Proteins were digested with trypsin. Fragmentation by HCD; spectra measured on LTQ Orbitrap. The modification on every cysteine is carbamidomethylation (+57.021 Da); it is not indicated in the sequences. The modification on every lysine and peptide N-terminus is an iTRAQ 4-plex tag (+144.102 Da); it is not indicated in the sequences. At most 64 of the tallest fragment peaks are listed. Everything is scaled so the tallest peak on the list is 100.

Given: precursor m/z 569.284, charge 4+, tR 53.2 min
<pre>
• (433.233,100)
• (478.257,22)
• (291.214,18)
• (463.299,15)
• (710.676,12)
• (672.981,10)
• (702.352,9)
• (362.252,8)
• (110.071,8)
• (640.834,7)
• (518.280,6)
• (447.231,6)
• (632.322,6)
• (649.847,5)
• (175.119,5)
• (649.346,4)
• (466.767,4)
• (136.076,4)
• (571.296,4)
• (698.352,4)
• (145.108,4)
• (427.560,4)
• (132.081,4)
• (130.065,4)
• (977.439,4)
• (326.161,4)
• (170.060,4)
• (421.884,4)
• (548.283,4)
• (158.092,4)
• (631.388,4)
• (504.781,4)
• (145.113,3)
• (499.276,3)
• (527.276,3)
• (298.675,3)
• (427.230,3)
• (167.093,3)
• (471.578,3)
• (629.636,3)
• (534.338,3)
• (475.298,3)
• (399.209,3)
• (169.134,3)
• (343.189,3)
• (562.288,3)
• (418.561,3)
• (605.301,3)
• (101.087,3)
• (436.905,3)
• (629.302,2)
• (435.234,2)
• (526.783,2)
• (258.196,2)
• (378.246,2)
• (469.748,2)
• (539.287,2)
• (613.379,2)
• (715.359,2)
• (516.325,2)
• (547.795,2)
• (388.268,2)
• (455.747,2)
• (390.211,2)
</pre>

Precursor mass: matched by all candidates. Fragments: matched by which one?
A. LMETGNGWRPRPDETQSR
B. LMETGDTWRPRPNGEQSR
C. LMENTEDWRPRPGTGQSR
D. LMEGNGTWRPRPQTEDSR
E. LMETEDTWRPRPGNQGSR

C, namely LMENTEDWRPRPGTGQSR. Matched b and y ion counts: 6 for A, 6 for B, 16 for C, 5 for D and 8 for E.

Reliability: high, 99%
Marked peaks: y_1 175.119; y_3 390.211; y_4 447.231; y_5 548.283; y_6 605.301; y_7 702.352; y_9²⁺ 478.257; y_11²⁺ 649.346; y_11³⁺ 433.233; y_12³⁺ 471.578; y_16³⁺ 629.302; y_17³⁺ 672.981; b_1 258.196; b_3 518.280; b_4 632.322; b_7 977.439; y_1-NH3 158.092; y_9-NH3²⁺ 469.748; y_10-NH3²⁺ 547.795; y_11-NH3²⁺ 640.834; y_12-NH3²⁺ 698.352; b_5-H2O 715.359; internal-WR 343.189; tag ion 145.108; y_16³⁺ M+1 629.636; y_11²⁺ M+1 649.847